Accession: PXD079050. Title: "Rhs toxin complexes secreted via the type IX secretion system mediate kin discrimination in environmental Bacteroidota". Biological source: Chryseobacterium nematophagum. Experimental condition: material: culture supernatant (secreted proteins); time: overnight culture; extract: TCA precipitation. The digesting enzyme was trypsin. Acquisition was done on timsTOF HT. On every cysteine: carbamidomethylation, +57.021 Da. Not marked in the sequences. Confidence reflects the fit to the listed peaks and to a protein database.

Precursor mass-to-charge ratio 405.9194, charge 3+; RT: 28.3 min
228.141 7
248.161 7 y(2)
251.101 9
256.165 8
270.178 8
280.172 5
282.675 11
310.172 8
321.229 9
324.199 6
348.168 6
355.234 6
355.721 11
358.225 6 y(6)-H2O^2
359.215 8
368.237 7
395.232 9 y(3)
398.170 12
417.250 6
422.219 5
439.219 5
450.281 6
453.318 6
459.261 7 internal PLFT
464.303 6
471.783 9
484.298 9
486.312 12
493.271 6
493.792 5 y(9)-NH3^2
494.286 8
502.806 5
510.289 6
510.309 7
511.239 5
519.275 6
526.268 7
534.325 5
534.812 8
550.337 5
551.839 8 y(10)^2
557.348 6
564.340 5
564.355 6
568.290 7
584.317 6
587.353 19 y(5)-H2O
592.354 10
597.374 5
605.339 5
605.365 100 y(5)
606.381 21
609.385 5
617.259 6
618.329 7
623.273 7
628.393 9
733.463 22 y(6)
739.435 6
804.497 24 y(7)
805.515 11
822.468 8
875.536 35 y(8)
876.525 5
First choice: IVQAAKPLFTK
Match probability: 0.99
Calculated mass: 1214.7387 Da
Precursor mass error: -1.9 ppm
Backbone bonds with an ion: 7 of 10
Protein: Outer membrane protein assembly factor BamD (bamD, A0A3M7TGE9)
Protein positions: 684-694
Taxon: Chryseobacterium nematophagum
Measured neutral mass: 1214.736 Da